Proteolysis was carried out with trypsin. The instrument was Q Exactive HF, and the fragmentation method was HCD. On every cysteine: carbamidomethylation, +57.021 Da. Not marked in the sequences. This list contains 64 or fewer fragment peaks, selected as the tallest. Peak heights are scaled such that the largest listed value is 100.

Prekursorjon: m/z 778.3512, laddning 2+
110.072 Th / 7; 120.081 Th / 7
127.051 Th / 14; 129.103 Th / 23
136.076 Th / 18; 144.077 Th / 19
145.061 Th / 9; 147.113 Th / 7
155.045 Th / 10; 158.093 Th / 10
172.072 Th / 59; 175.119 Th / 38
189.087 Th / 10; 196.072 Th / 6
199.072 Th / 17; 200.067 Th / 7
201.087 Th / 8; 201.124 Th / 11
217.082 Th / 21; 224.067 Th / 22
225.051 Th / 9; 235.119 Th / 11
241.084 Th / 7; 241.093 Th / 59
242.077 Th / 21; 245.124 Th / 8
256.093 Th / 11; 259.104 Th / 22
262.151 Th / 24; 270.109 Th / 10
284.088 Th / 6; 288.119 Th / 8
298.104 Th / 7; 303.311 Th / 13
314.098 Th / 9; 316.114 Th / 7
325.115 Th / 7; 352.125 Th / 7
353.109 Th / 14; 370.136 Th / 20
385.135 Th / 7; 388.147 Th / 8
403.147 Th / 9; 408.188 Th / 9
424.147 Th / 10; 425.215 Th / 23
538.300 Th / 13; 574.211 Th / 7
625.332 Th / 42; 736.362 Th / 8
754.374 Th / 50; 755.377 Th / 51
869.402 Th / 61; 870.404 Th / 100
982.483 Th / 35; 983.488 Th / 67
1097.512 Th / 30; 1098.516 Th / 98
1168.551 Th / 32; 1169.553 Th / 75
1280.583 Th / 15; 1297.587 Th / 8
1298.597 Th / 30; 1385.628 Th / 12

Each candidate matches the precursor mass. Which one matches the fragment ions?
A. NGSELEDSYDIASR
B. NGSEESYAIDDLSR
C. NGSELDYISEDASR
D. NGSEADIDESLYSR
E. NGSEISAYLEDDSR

D, that is, NGSEADIDESLYSR.

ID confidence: 99%
Labelled peaks:
127.05	internal GS-H2O
136.08	immonium Y
144.08	a2
145.06	internal GS
155.05	b2-NH3
158.09	y1-NH3
172.07	b2
175.12	y1
189.09	internal SE-CO
199.07	internal SE-H2O
201.09	internal EA
201.12	internal SL
217.08	internal SE
241.09	b3-H2O
242.08	b3-NH3
245.12	y2-NH3
259.10	b3
262.15	y2
270.11	internal SEA-H2O
288.12	internal SEA
298.10	internal EAD-H2O
316.11	internal EAD
370.14	b4-H2O
388.15	b4
403.15	internal SEAD
408.19	y3-NH3
425.22	y3
538.30	y4
574.21	b6
625.33	y5
736.36	y6-H2O
754.37	y6
869.40	y7
982.48	y8
1097.51	y9
1168.55	y10
1297.59	y11